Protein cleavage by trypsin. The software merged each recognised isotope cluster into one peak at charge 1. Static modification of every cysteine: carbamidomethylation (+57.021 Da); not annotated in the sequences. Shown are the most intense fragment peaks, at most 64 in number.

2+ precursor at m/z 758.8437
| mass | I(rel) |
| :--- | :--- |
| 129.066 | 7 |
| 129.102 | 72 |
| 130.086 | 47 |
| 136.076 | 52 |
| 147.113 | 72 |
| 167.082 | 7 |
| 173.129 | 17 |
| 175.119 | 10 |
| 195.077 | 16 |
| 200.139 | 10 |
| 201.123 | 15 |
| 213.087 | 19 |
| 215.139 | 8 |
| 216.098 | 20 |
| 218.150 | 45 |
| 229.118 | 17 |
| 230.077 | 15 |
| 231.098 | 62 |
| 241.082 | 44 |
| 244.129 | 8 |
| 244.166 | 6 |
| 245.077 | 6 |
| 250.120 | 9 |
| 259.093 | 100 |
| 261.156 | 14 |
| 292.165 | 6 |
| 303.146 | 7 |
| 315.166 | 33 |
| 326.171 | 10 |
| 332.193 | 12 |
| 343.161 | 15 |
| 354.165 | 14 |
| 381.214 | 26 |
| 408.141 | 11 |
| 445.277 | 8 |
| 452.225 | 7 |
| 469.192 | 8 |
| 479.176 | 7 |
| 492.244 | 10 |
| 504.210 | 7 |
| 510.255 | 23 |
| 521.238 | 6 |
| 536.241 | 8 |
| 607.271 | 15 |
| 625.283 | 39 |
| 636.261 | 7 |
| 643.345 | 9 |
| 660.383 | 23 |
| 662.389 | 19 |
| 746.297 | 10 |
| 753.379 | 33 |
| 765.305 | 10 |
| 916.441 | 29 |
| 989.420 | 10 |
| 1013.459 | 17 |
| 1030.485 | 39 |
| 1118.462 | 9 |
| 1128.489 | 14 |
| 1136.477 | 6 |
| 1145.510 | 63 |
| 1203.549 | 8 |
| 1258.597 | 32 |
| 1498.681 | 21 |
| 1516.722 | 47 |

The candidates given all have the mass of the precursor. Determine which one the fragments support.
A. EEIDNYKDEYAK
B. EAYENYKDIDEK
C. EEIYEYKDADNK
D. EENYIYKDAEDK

The answer is A, EEIDNYKDEYAK.

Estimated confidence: confident
Assigned peaks:
- 147.113: y(1)
- 218.150: y(2)
- 381.214: y(3)
- 510.255: y(4)
- 625.283: y(5)
- 753.379: y(6)
- 916.441: y(7)
- 1030.485: y(8)
- 1145.510: y(9)
- 1258.597: y(10)
- 259.093: b(2)
- 1136.477: b(9)
- 129.102: y(1)-H2O
- 130.086: y(1)-NH3
- 200.139: y(2)-H2O
- 201.123: y(2)-NH3
- 492.244: y(4)-H2O
- 607.271: y(5)-H2O
- 1013.459: y(8)-NH3
- 1128.489: y(9)-NH3
- 241.082: b(2)-H2O
- 354.165: b(3)-H2O
- 469.192: b(4)-H2O
- 746.297: b(6)-H2O
- 989.420: b(8)-H2O
- 1118.462: b(9)-H2O
- 231.098: a(2)
- 229.118: ID internal
- 230.077: DN internal
- 244.129: KD internal
- 245.077: DE internal
- 292.165: YK internal
- 343.161: IDN internal
- 408.141: DEY internal
- 479.176: DEYA internal
- 521.238: DNYK internal
- 136.076: imm(Y)